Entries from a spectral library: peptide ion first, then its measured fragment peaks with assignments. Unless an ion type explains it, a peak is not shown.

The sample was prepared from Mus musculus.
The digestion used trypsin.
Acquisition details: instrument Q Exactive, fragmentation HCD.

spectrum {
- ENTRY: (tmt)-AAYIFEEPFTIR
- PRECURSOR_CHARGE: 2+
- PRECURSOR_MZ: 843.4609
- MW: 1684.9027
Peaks
102.056 (4) (immonium E)
112.087 (4) (immonium R-NH3)
120.081 (26) (immonium F)
136.076 (6) (immonium Y)
158.093 (8) (y1-NH3)
175.119 (44) (y1)
187.144 (14) (TI-CO internal)
215.140 (6) (TI internal)
217.134 (11) (PF-CO internal)
230.171 (100) (cleaved tag)
231.113 (3) (FT-H2O internal)
245.129 (10) (PF internal)
249.123 (8) (FT internal)
271.177 (6) (y2-NH3)
273.213 (29) (a1)
277.119 (6) (FE internal)
288.203 (6) (y2)
301.208 (59) (b1)
328.166 (13) (PFT-H2O internal)
344.250 (17) (a2)
346.176 (13) (PFT internal)
372.225 (4) (y3-NH3)
372.245 (55) (b2)
389.251 (3) (y3)
406.161 (4) (FEE internal)
507.314 (18) (a3)
535.309 (56) (b3)
616.345 (8) (y5-NH3)
620.397 (8) (a4)
633.372 (52) (y5)
648.393 (37) (b4)
744.405 (4) (y6-H2O)
762.417 (8) (y6)
795.460 (16) (b5)
891.460 (4) (y7)
896.508 (4) (a6)
924.503 (16) (b6)
1025.551 (4) (a7)
1038.524 (7) (y8)
1039.532 (8) (y8 M+1)
1053.546 (16) (b7)
1151.612 (6) (y9)
1314.670 (3) (y10)
1385.705 (4) (y11)
1386.712 (5) (y11 M+1)
}
Assignment confidence: almost certain